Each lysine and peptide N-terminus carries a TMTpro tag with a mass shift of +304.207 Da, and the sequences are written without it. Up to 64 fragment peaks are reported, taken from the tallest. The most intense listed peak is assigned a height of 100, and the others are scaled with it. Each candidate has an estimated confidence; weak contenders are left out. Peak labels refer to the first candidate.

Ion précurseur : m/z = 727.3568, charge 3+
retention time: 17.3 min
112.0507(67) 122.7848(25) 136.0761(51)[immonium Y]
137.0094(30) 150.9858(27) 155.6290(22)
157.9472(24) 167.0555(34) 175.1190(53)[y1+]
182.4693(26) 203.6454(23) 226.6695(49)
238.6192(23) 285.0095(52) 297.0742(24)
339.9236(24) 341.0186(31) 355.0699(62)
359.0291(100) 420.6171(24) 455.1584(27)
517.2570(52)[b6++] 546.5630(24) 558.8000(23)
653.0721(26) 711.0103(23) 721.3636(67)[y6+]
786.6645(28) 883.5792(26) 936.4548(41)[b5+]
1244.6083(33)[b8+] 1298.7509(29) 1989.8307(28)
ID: ERECNPPNSQPASYQR
Assignment confidence: 0.90
Chemical formula: C84[13C]7H143N27[15N]2O31S
Calculated mass: 2179.0401 Da
Precursor mass error: +3.9 ppm
Bonds covered: 5 of 15
From protein: Peptidyl-prolyl cis-trans isomerase G (PPIG, Q13427)
Taxon: Homo sapiens
Neutral mass: 2179.049 Da
Residues the ladder does not order: E1-N5, P7-N8, S9-Q10, P11-Q15

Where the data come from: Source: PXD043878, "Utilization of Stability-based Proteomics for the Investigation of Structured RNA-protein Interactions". Material from Homo sapiens was analysed. Recorded for this sample: strain: LNCaP; material: nuclear lysate. Proteins were proteolysed with trypsin. Tandem mass spectra were obtained on Orbitrap Exploris 480 by means of HCD fragmentation.